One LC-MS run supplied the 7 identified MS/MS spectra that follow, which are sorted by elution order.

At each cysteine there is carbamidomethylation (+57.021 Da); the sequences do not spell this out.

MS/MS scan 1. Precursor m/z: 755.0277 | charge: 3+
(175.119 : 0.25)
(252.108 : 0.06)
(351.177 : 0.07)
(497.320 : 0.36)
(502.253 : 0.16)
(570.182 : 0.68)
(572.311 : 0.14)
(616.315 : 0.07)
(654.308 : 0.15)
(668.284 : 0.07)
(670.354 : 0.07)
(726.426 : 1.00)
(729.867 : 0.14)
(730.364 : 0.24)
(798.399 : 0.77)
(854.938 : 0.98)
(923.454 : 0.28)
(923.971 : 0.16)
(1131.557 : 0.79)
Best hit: GCEAHLHGEETRYPEPKPR
Confidence: 0.90
Runners-up: none
Formula: C96H147N31O31S; Error: +0.6 ppm; Backbone bonds with an ion: 7 of 18
Fragment annotation: y1 at 175.119, y4 at 497.320, y9^2 at 572.311, b6 at 668.284, y12^2 at 729.867, y12^2+i at 730.364, y13^2 at 798.399, y14^2 at 854.938, y15^2 at 923.454

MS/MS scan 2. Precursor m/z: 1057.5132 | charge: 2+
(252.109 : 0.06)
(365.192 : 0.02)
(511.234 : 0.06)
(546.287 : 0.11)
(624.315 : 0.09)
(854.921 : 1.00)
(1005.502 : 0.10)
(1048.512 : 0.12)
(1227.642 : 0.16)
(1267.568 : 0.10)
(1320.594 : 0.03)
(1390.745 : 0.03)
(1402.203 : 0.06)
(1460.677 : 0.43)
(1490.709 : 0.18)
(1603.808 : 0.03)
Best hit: ELMHLGLADESVCIGPASSK
Confidence: 0.90
Runners-up: none
Formula: C89H148N24O31S2; Error: -3.1 ppm; Backbone bonds with an ion: 5 of 19
Fragment annotation: b4 at 511.234, y6 at 546.287, b5 at 624.315, y10 at 1005.502, precursor-H2O^2 at 1048.512, y13 at 1320.594, y15 at 1490.709, y16 at 1603.808

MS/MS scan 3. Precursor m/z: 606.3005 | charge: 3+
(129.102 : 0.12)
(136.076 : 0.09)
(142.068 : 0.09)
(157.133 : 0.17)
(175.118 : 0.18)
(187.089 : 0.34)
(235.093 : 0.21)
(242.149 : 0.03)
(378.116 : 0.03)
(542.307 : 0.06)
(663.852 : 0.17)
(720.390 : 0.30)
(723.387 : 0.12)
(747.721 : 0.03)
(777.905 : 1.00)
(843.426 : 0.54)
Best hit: MMDINEIREYLPHR
Confidence: 0.90
Runners-up: none
Formula: C78H125N23O23S2; Error: +2.0 ppm; Backbone bonds with an ion: 6 of 13
Fragment annotation: immonium Y at 136.076, y1 at 175.118, a2 at 235.093, b3 at 378.116, y8^2 at 542.307, y10^2 at 663.852, y11^2 at 720.390, y12^2 at 777.905, y13^2 at 843.426

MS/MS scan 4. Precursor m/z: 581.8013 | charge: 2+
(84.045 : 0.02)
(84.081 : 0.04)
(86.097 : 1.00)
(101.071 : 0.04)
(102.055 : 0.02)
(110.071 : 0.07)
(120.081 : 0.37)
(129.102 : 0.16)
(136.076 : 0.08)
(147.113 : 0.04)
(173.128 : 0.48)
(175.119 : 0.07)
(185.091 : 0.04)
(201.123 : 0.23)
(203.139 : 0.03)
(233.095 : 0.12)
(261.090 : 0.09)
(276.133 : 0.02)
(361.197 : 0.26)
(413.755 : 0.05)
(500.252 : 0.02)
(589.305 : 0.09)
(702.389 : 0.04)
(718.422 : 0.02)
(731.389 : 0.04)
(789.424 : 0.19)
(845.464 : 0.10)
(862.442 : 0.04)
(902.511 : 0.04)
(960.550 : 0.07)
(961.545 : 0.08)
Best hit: EMISIIDWR
Confidence: 0.99
Runners-up: none
Formula: C52H83N13O15S; Error: +2.4 ppm; Backbone bonds with an ion: 6 of 8
Fragment annotation: immonium E-H2O at 84.045, immonium L/I at 86.097, a1 at 102.055, IS-CO internal at 173.128, y1 at 175.119, IS internal at 201.123, a2 at 233.095, b2 at 261.090, y2 at 361.197, y4 at 589.305, y5 at 702.389, y6 at 789.424, y7 at 902.511

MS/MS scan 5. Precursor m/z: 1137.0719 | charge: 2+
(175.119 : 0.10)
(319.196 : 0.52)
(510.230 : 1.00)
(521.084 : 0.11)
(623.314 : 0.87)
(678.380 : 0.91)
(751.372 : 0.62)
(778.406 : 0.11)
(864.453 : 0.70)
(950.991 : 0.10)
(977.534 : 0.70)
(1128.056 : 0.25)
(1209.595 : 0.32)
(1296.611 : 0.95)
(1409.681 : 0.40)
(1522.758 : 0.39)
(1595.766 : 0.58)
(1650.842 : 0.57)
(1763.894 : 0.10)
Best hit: DGSIHIQLLGMQMGNPYVATK
Confidence: 0.90
Runners-up: none
Formula: C99H161N27O30S2; Error: -2.3 ppm; Backbone bonds with an ion: 8 of 20
Fragment annotation: y3 at 319.196, b5 at 510.230, b6 at 623.314, y6 at 678.380, b7 at 751.372, b8 at 864.453, y17^2 at 950.991, b9 at 977.534, precursor-H2O^2 at 1128.056, y12 at 1296.611, y13 at 1409.681, y14 at 1522.758, b15 at 1595.766, y15 at 1650.842, y16 at 1763.894

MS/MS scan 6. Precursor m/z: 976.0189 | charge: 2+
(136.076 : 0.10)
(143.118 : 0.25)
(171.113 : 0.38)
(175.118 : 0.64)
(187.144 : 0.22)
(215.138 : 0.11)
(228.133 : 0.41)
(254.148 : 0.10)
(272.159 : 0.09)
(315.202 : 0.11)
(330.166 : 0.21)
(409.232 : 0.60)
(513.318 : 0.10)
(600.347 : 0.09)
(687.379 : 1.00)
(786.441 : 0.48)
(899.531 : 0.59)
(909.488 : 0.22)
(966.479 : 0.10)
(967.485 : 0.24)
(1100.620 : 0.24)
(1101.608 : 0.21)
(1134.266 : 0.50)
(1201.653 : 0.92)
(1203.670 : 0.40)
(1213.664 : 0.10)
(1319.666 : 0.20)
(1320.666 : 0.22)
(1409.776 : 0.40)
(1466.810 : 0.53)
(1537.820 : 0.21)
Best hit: GAVADAGPWQVLVSSPLQR
Confidence: 0.99
Runners-up: none
Formula: C87H139N25O26; Error: -4.6 ppm; Backbone bonds with an ion: 10 of 18
Fragment annotation: AV-CO internal at 143.118, AV internal at 171.113, y1 at 175.118, b3 at 228.133, y4 at 513.318, y5 at 600.347, y6 at 687.379, y7 at 786.441, y8 at 899.531, y12 at 1409.776, y13 at 1466.810, y14 at 1537.820

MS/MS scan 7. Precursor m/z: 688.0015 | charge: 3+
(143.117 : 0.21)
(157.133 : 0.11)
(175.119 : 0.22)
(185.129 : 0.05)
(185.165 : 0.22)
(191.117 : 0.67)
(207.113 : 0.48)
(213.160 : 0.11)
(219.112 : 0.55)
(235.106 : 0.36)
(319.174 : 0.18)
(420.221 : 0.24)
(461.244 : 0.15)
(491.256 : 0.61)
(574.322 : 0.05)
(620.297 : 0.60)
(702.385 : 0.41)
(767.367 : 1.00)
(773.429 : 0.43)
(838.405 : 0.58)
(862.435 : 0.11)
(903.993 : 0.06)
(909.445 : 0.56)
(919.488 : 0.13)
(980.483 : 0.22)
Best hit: AYSDNALLSFAAAFEATGSR
Confidence: 0.99
Runners-up: none
Formula: C91H136N24O31; Error: +1.1 ppm; Backbone bonds with an ion: 10 of 19
Fragment annotation: AL-CO internal at 157.133, y1 at 175.119, AL internal at 185.129, FA-CO internal at 191.117, a2 at 207.113, FA internal at 219.112, b2 at 235.106, y3 at 319.174, y4 at 420.221, y5 at 491.256, y6 at 620.297, y7 at 767.367, y8 at 838.405, y9 at 909.445, y10 at 980.483

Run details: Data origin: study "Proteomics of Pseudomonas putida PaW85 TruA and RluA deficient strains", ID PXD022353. The origin of the sample is Pseudomonas putida KT2440. The sample: strain: PaW85 (KT2440 isogenic); material: whole cells; genotype: wild type; medium: M9 glucose + casamino acids; time: mid-log phase. The digest was prepared with trypsin. The data come from LTQ Orbitrap XL.